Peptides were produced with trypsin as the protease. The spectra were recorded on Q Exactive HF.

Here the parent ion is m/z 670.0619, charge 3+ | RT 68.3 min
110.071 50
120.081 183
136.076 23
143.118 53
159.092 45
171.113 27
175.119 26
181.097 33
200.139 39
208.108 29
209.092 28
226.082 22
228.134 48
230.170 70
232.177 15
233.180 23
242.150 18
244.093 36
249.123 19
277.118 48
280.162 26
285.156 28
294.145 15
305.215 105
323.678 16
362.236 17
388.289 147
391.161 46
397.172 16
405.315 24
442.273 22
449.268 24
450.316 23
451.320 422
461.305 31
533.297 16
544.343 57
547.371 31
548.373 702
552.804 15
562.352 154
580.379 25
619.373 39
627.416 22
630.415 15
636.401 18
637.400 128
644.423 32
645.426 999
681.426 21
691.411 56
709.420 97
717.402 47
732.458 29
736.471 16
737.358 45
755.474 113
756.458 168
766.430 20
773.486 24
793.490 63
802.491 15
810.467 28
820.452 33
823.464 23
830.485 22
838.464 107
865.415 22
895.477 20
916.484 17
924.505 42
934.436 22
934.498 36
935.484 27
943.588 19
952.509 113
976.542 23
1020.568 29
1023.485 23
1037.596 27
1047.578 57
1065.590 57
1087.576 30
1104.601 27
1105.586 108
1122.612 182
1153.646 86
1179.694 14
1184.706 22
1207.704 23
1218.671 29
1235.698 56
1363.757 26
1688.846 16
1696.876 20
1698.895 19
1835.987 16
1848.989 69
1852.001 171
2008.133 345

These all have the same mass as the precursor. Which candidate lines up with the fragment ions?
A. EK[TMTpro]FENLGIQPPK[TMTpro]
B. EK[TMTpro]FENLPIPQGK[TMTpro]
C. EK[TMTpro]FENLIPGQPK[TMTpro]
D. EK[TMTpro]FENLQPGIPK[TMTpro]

A, which is EK[TMTpro]FENLGIQPPK[TMTpro]. The counts of b and y ions that match are 14 for A, 9 for B, 9 for C and 9 for D.

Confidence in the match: 0.99
Fragment matches: [(645.426, "y3"), (548.373, "y2"), (451.320, "y1"), (120.081, "imm. F"), (1122.612, "b7"), (756.458, "y4-NH3"), (562.352, "b2"), (755.474, "y4-H2O"), (952.509, "b5"), (1105.586, "b7-NH3"), (838.464, "b4"), (305.215, "tag ion"), (709.420, "b3"), (1047.578, "b6-H2O"), (544.343, "b2-H2O"), (1065.590, "b6"), (691.411, "b3-H2O"), (1235.698, "b8"), (143.118, "internal LG-CO"), (228.134, "internal NL"), (277.118, "internal FE"), (391.161, "internal FEN"), (924.505, "a5"), (200.139, "internal NL-CO"), (934.498, "b5-H2O"), (244.093, "internal EN"), (820.452, "b4-H2O"), (1218.671, "b8-NH3"), (285.156, "internal NLG"), (810.467, "a4"), (1037.596, "a6"), (935.484, "b5-NH3"), (171.113, "internal LG"), (1104.601, "b7-H2O"), (1363.757, "b9"), (580.379, "internal K[TMTpro]F"), (773.486, "y4"), (1207.704, "a8"), (823.464, "internal K[TMTpro]FEN"), (627.416, "y3-H2O"), (226.082, "internal EN-H2O"), (681.426, "a3"), (943.588, "y6"), (249.123, "internal FE-CO"), (242.150, "internal IQ"), (533.297, "b6^2"), (552.804, "b7-H2O^2")]